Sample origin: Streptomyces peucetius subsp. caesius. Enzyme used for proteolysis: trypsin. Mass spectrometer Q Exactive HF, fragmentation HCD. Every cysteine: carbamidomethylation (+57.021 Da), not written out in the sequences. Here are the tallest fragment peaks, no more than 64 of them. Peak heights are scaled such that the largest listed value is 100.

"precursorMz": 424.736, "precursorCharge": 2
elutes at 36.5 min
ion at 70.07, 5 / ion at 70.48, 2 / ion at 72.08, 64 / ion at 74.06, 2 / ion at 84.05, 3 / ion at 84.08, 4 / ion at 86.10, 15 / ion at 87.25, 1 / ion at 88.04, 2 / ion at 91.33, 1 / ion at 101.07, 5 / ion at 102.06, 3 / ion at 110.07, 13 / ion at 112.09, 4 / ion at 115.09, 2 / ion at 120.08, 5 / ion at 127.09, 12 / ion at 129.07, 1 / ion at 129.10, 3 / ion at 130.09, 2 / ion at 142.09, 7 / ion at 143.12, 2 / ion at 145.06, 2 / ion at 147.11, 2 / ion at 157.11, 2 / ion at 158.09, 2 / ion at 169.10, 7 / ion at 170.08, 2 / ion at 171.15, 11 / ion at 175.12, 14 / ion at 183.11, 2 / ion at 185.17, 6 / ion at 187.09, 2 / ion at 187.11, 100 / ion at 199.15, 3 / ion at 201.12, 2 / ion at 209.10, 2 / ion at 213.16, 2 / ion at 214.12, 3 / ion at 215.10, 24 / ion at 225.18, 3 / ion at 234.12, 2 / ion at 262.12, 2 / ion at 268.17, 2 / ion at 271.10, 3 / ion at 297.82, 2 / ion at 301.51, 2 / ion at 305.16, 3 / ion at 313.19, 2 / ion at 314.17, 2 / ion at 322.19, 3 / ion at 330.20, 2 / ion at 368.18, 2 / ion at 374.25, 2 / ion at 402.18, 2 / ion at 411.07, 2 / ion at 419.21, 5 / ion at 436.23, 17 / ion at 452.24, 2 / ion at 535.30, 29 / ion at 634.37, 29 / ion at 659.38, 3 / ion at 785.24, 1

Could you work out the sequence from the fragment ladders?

From precursor m/z 424.736 and charge 2+, the neutral mass comes to 847.457 Da.

Beginning at water plus a proton (19.018), read the y ions from the C-terminus:
y1 175.12: +156.10 = R
y2 322.19: +147.07 = F
y3 436.23: +114.04 = N
y4 535.30: +99.07 = V
y5 634.37: +99.07 = V
Subtracting the last y ion from MH+: 214.09 = a gap that could be D + V

Reading from the N-terminal end, the b series starts at a proton (1.007):
b2 215.10: +214.09 = a gap that could be D + V
b3 314.17: +99.07 = V

What the steps support is <214.09>VVNFR; they leave the rest open.

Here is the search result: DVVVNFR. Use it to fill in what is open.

214.09: DV, 214.095 by calculation
Peptide mass: 847.455 Da (calculated).

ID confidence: 99%
Interpreted peaks: 187.11 (a2), 72.08 (Imm-V), 634.37 (y5), 535.30 (y4), 215.10 (b2), 436.23 (y3), 175.12 (y1), 171.15 (internal VV-CO), 120.08 (Imm-F), 419.21 (y3-NH3), 112.09 (Imm-R-NH3), 199.15 (internal VV), 305.16 (y2-NH3), 322.19 (y2), 214.12 (internal VN), 158.09 (y1-NH3), 234.12 (internal NF-CO), 157.11 (y1-H2O), 262.12 (internal NF), 314.17 (b3), 313.19 (internal VVN), 88.04 (a1)